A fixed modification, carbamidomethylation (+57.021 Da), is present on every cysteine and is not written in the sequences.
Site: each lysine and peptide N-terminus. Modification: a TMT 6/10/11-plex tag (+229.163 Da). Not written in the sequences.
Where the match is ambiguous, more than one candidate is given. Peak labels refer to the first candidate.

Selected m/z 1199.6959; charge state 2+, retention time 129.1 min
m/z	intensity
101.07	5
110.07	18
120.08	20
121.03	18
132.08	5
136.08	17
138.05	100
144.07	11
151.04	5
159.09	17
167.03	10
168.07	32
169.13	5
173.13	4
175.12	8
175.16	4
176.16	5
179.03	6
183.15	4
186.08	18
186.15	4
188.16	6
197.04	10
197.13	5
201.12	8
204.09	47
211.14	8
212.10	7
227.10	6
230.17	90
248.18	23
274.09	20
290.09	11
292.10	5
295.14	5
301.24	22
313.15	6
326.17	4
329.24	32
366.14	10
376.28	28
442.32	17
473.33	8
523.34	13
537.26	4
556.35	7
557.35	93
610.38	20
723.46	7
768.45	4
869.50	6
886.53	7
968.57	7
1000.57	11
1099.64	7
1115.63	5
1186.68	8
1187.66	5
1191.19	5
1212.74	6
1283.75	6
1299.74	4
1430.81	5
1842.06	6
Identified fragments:
557.35 → b3
230.17 → whole tag
329.24 → b1
376.28 → y1
301.24 → a1
610.38 → y3
120.08 → imm(F)
136.08 → imm(Y)
442.32 → b2
523.34 → y2
1000.57 → y6
1186.68 → b9
723.46 → y4
886.53 → y5
968.57 → b7
1099.64 → y7
869.50 → b6
1842.06 → y14
313.15 → internal PNT
1283.75 → y9
1212.74 → y8
1430.81 → y10
295.14 → internal PNT-H2O
1115.63 → b8
1191.19 → precursor-NH3^2
768.45 → b5
1299.74 → b10
326.17 → internal LDP
Likeliest peptide: VLDPNTVFALVNYISFK [firm]
PTMs: only the fixed ones | Monoisotopic mass: 2397.3714 Da | Error: +2.5 ppm | Matched intensity: 50% | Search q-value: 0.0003 | Protein: Alpha-1-antiproteinase (SERPINA1, P34955) | Protein positions: 197-213 | Observed mass: 2397.377 Da

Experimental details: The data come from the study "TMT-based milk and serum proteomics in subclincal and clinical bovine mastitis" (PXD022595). The sample material stems from Bos taurus. Experimental condition: material: serum. Digestion of the proteins employed trypsin. What were the spectra measured on? Q Exactive.